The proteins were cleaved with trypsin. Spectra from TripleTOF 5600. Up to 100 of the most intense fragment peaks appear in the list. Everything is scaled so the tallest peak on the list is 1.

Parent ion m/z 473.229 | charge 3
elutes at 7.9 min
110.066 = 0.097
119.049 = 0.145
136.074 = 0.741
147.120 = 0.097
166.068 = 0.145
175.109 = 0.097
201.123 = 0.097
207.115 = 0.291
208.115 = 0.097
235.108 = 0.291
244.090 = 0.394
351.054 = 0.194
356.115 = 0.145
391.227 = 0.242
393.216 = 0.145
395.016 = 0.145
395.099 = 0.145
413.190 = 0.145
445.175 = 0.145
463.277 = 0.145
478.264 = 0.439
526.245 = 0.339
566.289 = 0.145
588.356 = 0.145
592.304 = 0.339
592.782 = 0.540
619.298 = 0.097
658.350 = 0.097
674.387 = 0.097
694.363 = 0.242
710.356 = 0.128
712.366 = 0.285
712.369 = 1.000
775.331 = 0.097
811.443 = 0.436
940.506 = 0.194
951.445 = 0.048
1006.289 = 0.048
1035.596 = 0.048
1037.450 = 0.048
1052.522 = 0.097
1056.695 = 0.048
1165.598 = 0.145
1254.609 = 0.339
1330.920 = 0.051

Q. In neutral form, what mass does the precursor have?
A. By the relation M = (m/z − 1.00728) × 3, M is 1416.665 Da.

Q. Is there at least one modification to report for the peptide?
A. No reportable modification.

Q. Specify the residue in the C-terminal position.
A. Lysine, symbol K.

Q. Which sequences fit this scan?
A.
1. YADQEVPHSPFK, secure, 99%

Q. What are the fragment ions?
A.
712.37: y6
136.07: imm. Y
478.26: y4
811.44: y7
244.09: int. DQ
1254.61: y11
207.12: a2
235.11: b2
391.23: y3
694.36: y6-H2O
619.30: y11-NH3++